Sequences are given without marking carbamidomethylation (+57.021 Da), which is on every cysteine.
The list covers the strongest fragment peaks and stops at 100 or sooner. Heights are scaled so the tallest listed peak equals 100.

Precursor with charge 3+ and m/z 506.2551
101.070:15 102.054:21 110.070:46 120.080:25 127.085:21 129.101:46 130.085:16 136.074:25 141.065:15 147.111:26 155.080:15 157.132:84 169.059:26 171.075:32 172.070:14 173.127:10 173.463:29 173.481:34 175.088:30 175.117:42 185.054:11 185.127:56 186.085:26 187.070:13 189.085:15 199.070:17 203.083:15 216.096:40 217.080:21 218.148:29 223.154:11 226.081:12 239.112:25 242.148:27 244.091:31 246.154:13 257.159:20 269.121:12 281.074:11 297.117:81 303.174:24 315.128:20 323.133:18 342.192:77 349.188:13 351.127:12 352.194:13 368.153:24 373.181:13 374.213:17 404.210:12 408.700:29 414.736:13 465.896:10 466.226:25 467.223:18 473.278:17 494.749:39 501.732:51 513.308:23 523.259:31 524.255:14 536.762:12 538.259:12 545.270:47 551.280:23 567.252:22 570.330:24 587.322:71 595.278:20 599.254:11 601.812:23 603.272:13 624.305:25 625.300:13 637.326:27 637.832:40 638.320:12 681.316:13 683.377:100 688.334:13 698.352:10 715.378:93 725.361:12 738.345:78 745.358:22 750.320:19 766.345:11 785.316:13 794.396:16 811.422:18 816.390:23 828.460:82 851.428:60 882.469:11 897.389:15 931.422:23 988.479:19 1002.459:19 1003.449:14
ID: NEAITHINTGYQR
Conf.: confident, 99%
PTMs: none
Elemental formula: C64H101N21O22
Error: +0.3 ppm
Matched intensity: 29%
Bonds covered: 10 of 12
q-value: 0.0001
Observed mass: 1515.743 Da
Residues the ladder does not order: N1-E2, G10-Y11
Explained peaks: b3-H2O (297.12), y6 (738.35), y7 (851.43), y9++ (545.27), immonium H (110.07), y1 (175.12), a2 (216.10), y11++ isotope (637.83), y8++ (494.75), y4 (523.26), b2 (244.09), y11++ (637.33), immonium Y (136.07), y5 (624.31), y2 (303.17), y10++ (601.81), immonium E (102.05), b3 (315.13), y8 (988.48), immonium Q (101.07), int ITH (352.19), b2-H2O (226.08), y9-NH3++ (536.76)

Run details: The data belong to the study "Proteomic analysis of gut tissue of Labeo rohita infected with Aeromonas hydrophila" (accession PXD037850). The sample analysed here came from Labeo rohita. Conditions of this sample: material: intestine tissue; treatment: vehicle (PBS injection); time: 48 hours post infection. enzyme=trypsin. Data were collected with HCD fragmentation on Orbitrap Fusion.